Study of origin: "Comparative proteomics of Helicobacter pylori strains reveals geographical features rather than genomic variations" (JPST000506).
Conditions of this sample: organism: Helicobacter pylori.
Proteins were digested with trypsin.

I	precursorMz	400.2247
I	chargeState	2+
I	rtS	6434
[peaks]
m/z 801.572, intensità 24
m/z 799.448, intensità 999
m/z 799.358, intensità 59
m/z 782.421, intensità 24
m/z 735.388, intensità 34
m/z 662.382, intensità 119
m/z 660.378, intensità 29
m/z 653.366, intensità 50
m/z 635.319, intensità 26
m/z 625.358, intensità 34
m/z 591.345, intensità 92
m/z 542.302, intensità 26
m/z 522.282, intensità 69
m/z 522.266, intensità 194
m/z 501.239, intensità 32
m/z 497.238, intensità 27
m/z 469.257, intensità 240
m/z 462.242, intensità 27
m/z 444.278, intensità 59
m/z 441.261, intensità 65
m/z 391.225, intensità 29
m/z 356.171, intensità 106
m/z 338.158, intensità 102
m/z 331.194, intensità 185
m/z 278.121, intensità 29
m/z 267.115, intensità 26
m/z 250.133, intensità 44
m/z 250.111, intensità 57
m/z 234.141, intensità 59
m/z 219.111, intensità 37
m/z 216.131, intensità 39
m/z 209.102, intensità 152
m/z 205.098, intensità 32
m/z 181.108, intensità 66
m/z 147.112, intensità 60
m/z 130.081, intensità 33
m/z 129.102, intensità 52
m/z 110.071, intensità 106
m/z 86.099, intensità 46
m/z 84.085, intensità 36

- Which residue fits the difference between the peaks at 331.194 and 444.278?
  The residue mass of leucine or isoleucine (L/I) is 113.084, which matches the gap of 113.084.

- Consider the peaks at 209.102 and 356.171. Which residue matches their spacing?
  The spacing of 147.069 matches phenylalanine (F), whose residue mass is 147.068.

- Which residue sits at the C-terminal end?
  That is lysine (K).

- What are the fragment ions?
  147.112 (y1); 234.141 (y2); 331.194 (y3); 444.278 (y4); 591.345 (y5); 662.382 (y6); 209.102 (b2); 356.171 (b3); 469.257 (b4); 129.102 (y1-H2O); 130.081 (y1-NH3); 216.131 (y2-H2O); 338.158 (b3-H2O); 635.319 (b6-H2O); 181.108 (a2); 441.261 (a4); 391.225 (parent-H2O²⁺); 799.448 (parent); 219.111 (int AF); 86.099 (immonium L/I); 110.071 (immonium H)

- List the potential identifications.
  1. HAFLPSK | near certain

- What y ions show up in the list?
  y1, y2, y3, y4, y5 and y6.